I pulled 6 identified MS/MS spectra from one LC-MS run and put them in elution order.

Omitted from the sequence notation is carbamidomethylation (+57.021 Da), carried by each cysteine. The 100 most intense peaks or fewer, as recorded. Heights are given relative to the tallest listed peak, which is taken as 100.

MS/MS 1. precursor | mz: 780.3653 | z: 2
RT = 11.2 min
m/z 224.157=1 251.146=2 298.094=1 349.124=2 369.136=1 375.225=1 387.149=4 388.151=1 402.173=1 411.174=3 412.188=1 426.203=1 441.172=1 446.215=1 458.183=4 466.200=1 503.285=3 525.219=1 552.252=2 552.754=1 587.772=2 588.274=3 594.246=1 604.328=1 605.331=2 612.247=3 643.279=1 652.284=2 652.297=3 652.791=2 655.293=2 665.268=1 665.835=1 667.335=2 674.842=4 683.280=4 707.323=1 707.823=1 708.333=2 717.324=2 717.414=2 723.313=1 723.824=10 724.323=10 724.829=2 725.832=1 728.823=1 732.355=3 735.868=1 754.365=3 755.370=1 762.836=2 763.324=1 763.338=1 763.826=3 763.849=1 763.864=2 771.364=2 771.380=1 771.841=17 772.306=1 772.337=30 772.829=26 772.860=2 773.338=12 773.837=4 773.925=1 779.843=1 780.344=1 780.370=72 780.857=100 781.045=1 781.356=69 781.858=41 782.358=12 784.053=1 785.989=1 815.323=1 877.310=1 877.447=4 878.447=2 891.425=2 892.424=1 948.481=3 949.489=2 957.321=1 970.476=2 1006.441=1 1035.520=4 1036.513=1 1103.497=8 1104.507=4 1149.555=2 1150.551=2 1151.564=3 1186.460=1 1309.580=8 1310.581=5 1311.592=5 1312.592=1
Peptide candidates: {"LHCNSACLTNTIR": 0.99}
Modifications: only the fixed ones; Formula: C62H106N22O21S2; Theoretical neutral mass: 1558.7344 Da; Error: -11.8 ppm
Fragment ions: 772.337 -> precursor-NH3++ M+1 | 771.841 -> precursor-NH3++ | 723.824 -> y12++ | 724.323 -> y12++ M+1 | 1309.580 -> y11 | 1311.592 -> y11 M+2 | 1310.581 -> y11 M+1 | 1035.520 -> y9 | 877.447 -> y7 | 683.280 -> b6 | 411.174 -> b3 | 612.247 -> b5 | 503.285 -> y4 | 948.481 -> y8 | 717.414 -> y6 | 724.829 -> y12++ M+2 | 251.146 -> b2 | 655.293 -> y11++ | 1149.555 -> y10 | 771.364 -> precursor-H2O++ | 1150.551 -> y10 M+1 | 878.447 -> y7 M+1 | 949.489 -> y8 M+1 | 594.246 -> b5-H2O | 1312.592 -> y11 M+3 | 604.328 -> y5 | 525.219 -> b4 | 665.268 -> b6-H2O

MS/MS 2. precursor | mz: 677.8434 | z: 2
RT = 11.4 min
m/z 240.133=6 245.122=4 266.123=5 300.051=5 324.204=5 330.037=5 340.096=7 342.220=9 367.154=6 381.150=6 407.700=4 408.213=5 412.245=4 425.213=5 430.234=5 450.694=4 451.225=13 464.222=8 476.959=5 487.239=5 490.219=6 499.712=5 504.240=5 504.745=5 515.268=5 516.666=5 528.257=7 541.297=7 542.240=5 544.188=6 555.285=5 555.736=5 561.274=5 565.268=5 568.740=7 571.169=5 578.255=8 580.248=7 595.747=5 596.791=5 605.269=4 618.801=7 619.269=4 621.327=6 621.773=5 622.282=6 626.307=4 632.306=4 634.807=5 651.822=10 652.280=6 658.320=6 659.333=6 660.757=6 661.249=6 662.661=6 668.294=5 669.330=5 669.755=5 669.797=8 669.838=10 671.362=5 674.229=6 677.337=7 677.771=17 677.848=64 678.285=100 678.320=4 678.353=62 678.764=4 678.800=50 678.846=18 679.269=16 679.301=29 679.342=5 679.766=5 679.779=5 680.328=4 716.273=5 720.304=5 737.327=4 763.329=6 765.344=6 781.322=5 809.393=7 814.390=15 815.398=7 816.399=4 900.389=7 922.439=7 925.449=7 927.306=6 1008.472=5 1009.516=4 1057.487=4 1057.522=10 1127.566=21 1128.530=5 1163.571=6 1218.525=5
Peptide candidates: {"NLALEHQDSLSK": 0.85, "something unlisted": 0.15}
Modifications: none; Formula: C57H95N17O21; Theoretical neutral mass: 1353.6888 Da; Error: -12.2 ppm
Fragment ions: 677.848 -> precursor++ | 678.353 -> precursor++ M+1 | 1127.566 -> y10 | 814.390 -> y7 | 541.297 -> b5 | 925.449 -> y8-H2O | 815.398 -> y7 M+1 | 659.333 -> y6-H2O | 504.745 -> b9++ | 669.330 -> precursor-NH3++ | 561.274 -> b10++ | 555.285 -> y10-H2O++ | 1008.472 -> b9 | 407.700 -> y7++ | 816.399 -> y7 M+2

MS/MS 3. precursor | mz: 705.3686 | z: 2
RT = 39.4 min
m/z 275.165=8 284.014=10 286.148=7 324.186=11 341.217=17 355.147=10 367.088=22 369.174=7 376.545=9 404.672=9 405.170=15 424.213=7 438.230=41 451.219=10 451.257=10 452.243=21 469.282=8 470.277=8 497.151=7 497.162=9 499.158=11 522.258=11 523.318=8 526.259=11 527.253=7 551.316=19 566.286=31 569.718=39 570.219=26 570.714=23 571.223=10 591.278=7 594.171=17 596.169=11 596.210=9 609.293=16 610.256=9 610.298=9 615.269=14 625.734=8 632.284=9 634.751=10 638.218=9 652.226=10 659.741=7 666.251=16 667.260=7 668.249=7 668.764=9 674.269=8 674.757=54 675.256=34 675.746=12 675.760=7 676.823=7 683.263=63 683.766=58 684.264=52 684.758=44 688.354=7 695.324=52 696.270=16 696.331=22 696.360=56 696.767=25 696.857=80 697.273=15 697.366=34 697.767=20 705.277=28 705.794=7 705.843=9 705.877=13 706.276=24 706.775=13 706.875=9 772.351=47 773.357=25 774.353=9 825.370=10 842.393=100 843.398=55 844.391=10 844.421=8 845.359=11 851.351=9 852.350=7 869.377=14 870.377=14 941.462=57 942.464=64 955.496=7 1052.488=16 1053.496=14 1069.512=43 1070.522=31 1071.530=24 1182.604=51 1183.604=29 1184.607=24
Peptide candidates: {"QVLQVFEQYQK": 0.99}
Modifications: none; Formula: C65H100N16O19; Theoretical neutral mass: 1408.7351 Da; Error: -8.8 ppm
Fragment ions: 842.393 -> y6 | 696.857 -> precursor-NH3++ | 942.464 -> y7 M+1 | 941.462 -> y7 | 696.360 -> precursor-H2O++ | 843.398 -> y6 M+1 | 695.324 -> y5 | 1182.604 -> y9 | 1069.512 -> y8 | 438.230 -> y3 | 1070.522 -> y8 M+1 | 566.286 -> y4 | 1183.604 -> y9 M+1 | 1071.530 -> y8 M+2 | 1184.607 -> y9 M+2 | 696.331 -> y5 M+1 | 452.243 -> b4-NH3 | 551.316 -> b5-NH3 | 341.217 -> b3 | 1052.488 -> y8-NH3 | 405.170 -> internal FEQ | 1053.496 -> y8-NH3 M+1 | 526.259 -> y8-H2O++ | 324.186 -> b3-NH3 | 451.257 -> b4-H2O | 825.370 -> y6-NH3 | 275.165 -> y2

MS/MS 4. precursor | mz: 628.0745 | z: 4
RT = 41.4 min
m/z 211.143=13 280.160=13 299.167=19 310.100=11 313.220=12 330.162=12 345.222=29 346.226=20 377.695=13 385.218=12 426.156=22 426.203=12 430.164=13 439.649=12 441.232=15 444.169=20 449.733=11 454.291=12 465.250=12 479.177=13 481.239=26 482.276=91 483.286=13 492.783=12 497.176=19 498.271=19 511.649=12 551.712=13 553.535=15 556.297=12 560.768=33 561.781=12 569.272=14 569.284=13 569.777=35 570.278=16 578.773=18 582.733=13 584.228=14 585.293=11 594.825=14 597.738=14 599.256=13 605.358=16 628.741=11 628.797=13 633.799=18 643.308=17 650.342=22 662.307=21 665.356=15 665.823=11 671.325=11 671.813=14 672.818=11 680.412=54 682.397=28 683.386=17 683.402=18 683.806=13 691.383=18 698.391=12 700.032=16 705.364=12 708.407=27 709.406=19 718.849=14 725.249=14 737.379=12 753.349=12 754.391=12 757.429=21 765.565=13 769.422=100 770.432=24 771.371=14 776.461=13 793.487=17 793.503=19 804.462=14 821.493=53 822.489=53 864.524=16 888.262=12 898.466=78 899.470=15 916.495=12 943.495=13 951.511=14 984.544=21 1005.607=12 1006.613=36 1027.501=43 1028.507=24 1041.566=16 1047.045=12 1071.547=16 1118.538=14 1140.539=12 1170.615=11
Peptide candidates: {"AINLNRPILYGEQEESTVHIGR": 0.90}
Modifications: none; Formula: C109H177N33O35; Theoretical neutral mass: 2508.3085 Da; Error: -15.8 ppm
Fragment ions: 769.422 -> y7 | 482.276 -> y4 | 898.466 -> y8 | 1027.501 -> y9 | 569.777 -> y10-NH3++ | 345.222 -> y3 | 682.397 -> b6 | 770.432 -> y7 M+1 | 1028.507 -> y9 M+1 | 662.307 -> y12-H2O++ | 444.169 -> internal GEQE | 498.271 -> internal NLNR | 299.167 -> b3 | 633.799 -> y11-H2O++ | 683.402 -> b6 M+1 | 700.032 -> y18+++ | 570.278 -> y10-NH3++ M+1 | 553.535 -> y19++++ | 665.356 -> b6-NH3 | 899.470 -> y8 M+1 | 441.232 -> y8-NH3++ | 569.284 -> y10-H2O++ | 1005.607 -> b9 | 465.250 -> y4-NH3 | 385.218 -> y7++ | 671.325 -> y12++ | 449.733 -> y8++

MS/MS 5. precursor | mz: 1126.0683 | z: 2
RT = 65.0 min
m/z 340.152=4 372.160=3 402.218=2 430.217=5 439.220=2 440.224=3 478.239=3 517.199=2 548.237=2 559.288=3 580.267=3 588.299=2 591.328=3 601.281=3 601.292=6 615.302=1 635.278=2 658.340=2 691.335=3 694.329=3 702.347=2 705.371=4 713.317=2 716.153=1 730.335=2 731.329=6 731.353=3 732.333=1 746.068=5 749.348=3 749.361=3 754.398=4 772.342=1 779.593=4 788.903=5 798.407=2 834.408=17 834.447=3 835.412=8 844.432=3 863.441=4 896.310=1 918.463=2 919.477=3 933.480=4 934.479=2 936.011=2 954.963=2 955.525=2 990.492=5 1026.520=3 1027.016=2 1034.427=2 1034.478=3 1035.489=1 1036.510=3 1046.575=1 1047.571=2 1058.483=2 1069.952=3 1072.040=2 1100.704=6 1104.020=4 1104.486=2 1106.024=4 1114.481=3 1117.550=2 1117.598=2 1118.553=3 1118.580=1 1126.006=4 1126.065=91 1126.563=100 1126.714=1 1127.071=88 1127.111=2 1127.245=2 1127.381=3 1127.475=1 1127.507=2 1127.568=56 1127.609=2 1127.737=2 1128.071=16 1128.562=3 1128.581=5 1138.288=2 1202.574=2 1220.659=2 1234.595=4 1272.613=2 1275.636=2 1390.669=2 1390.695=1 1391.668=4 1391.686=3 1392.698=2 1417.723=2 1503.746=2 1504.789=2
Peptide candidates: {"LSAASGNFLGDTALVENLETTK": 0.99}
Modifications: none; Formula: C97H159N25O36; Theoretical neutral mass: 2250.1380 Da; Error: -7.1 ppm
Fragment ions: 1126.563 -> precursor++ M+1 | 1126.065 -> precursor++ | 1127.071 -> precursor++ M+2 | 834.408 -> y7 | 835.412 -> y7 M+1 | 731.329 -> b8-NH3 | 601.292 -> b7 | 990.492 -> y19++ | 430.217 -> b5 | 933.480 -> y8 | 705.371 -> y6 | 591.328 -> y5 | 478.239 -> y4 | 934.479 -> y8 M+1 | 730.335 -> b8-H2O | 918.463 -> b10 | 1117.550 -> precursor-NH3++ | 1417.723 -> b15 | 1117.598 -> y10 | 658.340 -> y12-H2O++ | 954.963 -> y18++ | 732.333 -> b8-NH3 M+1 | 1390.695 -> y13 | 1046.575 -> y9

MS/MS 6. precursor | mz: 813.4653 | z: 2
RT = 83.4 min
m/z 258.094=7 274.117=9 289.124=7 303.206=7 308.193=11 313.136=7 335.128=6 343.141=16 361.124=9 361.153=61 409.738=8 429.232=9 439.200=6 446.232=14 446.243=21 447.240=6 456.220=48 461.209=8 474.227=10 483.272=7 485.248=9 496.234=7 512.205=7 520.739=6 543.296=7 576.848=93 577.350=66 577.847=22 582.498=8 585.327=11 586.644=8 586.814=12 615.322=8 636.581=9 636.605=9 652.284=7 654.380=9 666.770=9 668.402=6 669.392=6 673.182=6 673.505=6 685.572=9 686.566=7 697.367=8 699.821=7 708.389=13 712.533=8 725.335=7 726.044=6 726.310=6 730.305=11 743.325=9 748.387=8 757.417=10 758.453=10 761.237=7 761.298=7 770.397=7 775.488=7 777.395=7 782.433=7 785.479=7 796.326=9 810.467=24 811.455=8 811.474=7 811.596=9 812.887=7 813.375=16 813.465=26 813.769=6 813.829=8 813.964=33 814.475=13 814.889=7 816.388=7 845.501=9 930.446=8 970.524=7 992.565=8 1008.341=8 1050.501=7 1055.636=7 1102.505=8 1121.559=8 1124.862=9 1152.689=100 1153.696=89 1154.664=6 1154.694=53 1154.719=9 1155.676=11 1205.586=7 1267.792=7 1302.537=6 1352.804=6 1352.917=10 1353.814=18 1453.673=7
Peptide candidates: {"ICSLPPIFEILPVK": 0.90}
Modifications: only the fixed ones; Formula: C78H128N16O19S; Theoretical neutral mass: 1624.9262 Da; Error: -6.3 ppm
Fragment ions: 1152.689 -> y10 | 576.848 -> y10++ | 1153.696 -> y10 M+1 | 577.350 -> y10++ M+1 | 361.153 -> b3 | 1154.694 -> y10 M+2 | 456.220 -> b4-H2O | 813.964 -> precursor++ M+1 | 813.465 -> precursor++ | 577.847 -> y10++ M+2 | 343.141 -> b3-H2O | 308.193 -> internal LPP | 474.227 -> b4 | 845.501 -> y7 | 274.117 -> b2 | 1055.636 -> y9 | 1352.804 -> y12

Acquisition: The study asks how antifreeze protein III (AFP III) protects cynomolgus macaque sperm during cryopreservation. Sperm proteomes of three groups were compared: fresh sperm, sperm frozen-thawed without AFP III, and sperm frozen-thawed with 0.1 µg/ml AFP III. Sample conditions: organism: Macaca fascicularis; material: sperm. Digest: trypsin. Note that the instrument was timsTOF Pro.